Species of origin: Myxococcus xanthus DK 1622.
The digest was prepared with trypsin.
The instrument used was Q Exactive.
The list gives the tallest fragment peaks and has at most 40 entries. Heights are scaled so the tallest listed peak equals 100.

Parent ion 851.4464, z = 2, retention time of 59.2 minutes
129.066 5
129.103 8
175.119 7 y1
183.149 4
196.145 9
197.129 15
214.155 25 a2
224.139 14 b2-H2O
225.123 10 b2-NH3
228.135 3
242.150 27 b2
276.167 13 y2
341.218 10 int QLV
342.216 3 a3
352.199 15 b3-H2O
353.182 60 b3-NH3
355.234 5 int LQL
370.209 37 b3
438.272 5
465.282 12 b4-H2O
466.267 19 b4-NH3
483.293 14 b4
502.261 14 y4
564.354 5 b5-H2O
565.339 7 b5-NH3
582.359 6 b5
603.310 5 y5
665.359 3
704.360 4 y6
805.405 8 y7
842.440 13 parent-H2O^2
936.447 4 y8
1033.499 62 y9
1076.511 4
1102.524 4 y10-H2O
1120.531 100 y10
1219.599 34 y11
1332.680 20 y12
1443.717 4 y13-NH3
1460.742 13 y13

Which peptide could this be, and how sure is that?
{"QLQLVSPMTTTPETR": 0.99}

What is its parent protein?
Acetyltransferase, GNAT family (MXAN_4566, Q1D3N9), residues 126 to 140.